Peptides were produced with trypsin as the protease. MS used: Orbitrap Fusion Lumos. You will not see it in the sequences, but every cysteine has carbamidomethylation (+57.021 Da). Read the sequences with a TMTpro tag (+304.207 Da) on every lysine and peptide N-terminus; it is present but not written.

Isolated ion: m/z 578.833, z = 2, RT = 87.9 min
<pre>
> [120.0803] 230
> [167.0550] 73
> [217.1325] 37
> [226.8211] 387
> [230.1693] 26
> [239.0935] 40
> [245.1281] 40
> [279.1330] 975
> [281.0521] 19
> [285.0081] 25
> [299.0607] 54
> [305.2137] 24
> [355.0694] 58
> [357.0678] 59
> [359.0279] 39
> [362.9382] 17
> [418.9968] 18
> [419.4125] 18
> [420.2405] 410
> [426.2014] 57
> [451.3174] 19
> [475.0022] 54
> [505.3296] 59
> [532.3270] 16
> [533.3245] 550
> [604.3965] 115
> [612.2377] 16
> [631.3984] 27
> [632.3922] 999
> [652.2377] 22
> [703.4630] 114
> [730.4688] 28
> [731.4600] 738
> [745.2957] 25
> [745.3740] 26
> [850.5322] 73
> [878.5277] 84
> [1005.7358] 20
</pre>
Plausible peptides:
  DIVVFPY: 0.90
Modifications: only the fixed ones; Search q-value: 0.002; Protein's organism: Bdellovibrio bacteriovorus; Neutral mass: 1155.651 Da; Peptide ends: one end was not made by the enzyme; Residues the ladder does not order: P6-Y7
Assignments:
<pre>
> [120.0803] 230 (immonium F)
> [167.0550] 73 (n/a)
> [217.1325] 37 (int FP-CO)
> [226.8211] 387 (n/a)
> [230.1693] 26 (n/a)
> [239.0935] 40 (n/a)
> [245.1281] 40 (int FP)
> [279.1330] 975 (y2)
> [281.0521] 19 (n/a)
> [285.0081] 25 (n/a)
> [299.0607] 54 (n/a)
> [305.2137] 24 (tag ion)
> [355.0694] 58 (n/a)
> [357.0678] 59 (n/a)
> [359.0279] 39 (n/a)
> [362.9382] 17 (n/a)
> [418.9968] 18 (n/a)
> [419.4125] 18 (n/a)
> [420.2405] 410 (b1)
> [426.2014] 57 (y3)
> [451.3174] 19 (n/a)
> [475.0022] 54 (n/a)
> [505.3296] 59 (a2)
> [532.3270] 16 (n/a)
> [533.3245] 550 (b2)
> [604.3965] 115 (a3)
> [612.2377] 16 (n/a)
> [631.3984] 27 (n/a)
> [632.3922] 999 (b3)
> [652.2377] 22 (n/a)
> [703.4630] 114 (a4)
> [730.4688] 28 (n/a)
> [731.4600] 738 (b4)
> [745.2957] 25 (n/a)
> [745.3740] 26 (n/a)
> [850.5322] 73 (a5)
> [878.5277] 84 (b5)
> [1005.7358] 20 (n/a)
</pre>